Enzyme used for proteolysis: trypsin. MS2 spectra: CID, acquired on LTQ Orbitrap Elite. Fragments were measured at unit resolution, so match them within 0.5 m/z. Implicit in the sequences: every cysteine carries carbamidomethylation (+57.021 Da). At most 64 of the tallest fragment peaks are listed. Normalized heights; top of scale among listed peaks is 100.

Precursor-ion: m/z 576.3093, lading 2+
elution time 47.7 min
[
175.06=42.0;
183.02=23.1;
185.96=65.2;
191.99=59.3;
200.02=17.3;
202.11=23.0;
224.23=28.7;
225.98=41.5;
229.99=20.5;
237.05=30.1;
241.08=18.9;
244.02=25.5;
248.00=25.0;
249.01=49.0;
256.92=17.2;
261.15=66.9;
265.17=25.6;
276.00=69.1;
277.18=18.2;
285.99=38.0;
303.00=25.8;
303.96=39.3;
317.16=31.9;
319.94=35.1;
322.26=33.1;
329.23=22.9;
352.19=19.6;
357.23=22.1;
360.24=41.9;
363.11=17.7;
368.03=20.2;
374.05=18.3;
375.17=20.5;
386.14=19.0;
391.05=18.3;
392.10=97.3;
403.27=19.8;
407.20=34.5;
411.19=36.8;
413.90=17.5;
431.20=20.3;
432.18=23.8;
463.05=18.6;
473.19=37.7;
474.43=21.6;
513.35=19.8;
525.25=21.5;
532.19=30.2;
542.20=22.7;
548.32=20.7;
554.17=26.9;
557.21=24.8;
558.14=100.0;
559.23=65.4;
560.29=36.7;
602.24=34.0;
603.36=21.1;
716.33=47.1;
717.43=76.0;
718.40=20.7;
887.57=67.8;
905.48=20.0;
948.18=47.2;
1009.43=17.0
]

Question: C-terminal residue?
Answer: Lysine, symbol K.

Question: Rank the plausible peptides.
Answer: YTGIDEIGRK (firm, 99%)

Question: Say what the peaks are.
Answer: a2 at 237.05, b2 at 265.17, y2 at 303.00, b3 at 322.26, y3 at 360.24, y4 at 473.19, y5 at 602.24, y6 at 717.43, y6 M+1 at 718.40, y8 at 887.57

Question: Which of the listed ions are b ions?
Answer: b2 and b3.